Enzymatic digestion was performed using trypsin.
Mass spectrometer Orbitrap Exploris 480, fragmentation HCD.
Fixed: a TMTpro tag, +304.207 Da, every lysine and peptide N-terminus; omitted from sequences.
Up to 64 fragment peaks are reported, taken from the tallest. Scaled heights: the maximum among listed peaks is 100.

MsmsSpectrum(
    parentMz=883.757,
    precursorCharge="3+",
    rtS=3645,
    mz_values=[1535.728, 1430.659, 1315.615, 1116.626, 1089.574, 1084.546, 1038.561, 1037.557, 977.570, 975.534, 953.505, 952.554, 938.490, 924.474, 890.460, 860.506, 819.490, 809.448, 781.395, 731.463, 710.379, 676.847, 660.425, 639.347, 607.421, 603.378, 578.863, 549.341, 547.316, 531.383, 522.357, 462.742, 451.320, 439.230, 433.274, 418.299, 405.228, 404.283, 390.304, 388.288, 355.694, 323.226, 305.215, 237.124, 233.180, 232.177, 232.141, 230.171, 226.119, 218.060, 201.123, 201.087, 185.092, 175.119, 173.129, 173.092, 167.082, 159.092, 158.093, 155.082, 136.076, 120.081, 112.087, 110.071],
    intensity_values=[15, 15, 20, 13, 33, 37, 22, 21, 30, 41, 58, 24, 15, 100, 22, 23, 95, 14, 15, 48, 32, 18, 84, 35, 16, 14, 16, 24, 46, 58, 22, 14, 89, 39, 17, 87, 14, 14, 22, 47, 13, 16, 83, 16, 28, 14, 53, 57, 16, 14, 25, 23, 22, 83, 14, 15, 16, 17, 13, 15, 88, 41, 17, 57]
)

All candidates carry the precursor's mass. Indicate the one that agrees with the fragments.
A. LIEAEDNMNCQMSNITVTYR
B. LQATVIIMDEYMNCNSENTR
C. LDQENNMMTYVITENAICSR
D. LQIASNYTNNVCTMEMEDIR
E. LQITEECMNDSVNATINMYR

A
The matched b and y ions number 13 for A, 2 for B, 2 for C, 2 for D and 2 for E.

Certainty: very strong
Fragment annotation:
112.087 imm. R-NH3
136.076 imm. Y
158.093 y1-NH3
175.119 y1
305.215 whole tag
390.304 a1
418.299 b1
439.230 y3
531.383 b2
639.347 y5
660.425 b3
731.463 b4
860.506 b5
953.505 y8
975.534 b6
1084.546 y9
1089.574 b7
1315.615 y11